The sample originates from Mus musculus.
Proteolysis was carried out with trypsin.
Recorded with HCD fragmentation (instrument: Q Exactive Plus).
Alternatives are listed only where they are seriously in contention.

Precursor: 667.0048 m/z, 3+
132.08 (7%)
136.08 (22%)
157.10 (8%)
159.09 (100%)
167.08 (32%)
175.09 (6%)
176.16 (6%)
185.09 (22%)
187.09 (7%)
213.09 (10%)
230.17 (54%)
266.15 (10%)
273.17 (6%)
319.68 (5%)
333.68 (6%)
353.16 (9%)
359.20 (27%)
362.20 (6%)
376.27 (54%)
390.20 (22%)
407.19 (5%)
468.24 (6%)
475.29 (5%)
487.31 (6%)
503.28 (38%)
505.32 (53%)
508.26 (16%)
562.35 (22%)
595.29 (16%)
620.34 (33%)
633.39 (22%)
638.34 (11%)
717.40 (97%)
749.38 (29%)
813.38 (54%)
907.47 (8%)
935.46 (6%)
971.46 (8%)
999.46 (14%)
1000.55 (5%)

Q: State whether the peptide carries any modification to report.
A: Yes, this peptide carries a TMT 6/10/11-plex tag on the N-terminus, carbamidomethylation on C1, oxidation on M4 and a TMT 6/10/11-plex tag on K12.

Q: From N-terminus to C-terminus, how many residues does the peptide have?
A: The peptide has 12 residues.

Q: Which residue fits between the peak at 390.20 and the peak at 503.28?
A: Spacing 113.08 -> leucine or isoleucine (L/I), residue mass 113.08.

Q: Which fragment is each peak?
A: imm Y 136.08, int. PS-CO 157.10, imm W 159.09, int. PS-H2O 167.08, int. PS 185.09, int. PD 213.09, intact tag 230.17, y_4++ 359.20, a_1+ 362.20, y_1+ 376.27, b_1+ 390.20, a_2+ 475.29, y_2-H2O+ 487.31, b_2+ 503.28, y_2+ 505.32, y_3+ 620.34, y_4+ 717.40, b_4-CH4SO+ 749.38, b_4+ 813.38, b_5-CH4SO+ 935.46, a_5+ 971.46, b_5+ 999.46, y_7+ 1000.55

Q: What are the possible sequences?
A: [TMT6plex]-C[Carbamidomethyl]LYM[Oxidation]WPSVPDEK[TMT6plex]
P(correct): 0.99